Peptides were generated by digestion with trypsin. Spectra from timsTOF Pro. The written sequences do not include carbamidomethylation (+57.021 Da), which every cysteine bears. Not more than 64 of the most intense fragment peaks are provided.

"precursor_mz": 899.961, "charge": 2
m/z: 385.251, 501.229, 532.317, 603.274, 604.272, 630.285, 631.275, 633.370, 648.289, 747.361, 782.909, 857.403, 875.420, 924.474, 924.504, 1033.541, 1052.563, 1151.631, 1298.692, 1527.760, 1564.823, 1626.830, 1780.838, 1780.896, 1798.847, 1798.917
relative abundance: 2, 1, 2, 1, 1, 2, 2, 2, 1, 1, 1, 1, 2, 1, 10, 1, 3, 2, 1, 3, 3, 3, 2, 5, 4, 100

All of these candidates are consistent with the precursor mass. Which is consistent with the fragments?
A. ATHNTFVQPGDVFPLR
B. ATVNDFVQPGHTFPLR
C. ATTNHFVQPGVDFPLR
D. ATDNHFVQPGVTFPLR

B fits best. b and y ion matches: 3 for A, 13 for B, 3 for C and 4 for D.

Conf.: 0.99
What each peak is:
* 385.25 = y3
* 532.32 = y4
* 633.37 = y5
* 924.50 = y8
* 1052.56 = y9
* 1151.63 = y10
* 1298.69 = y11
* 1527.76 = y13
* 1626.83 = y14
* 501.23 = b5
* 648.29 = b6
* 747.36 = b7
* 875.42 = b8
* 630.29 = b6-H2O
* 631.28 = b6-NH3
* 857.40 = b8-H2O
* 1798.92 = precursor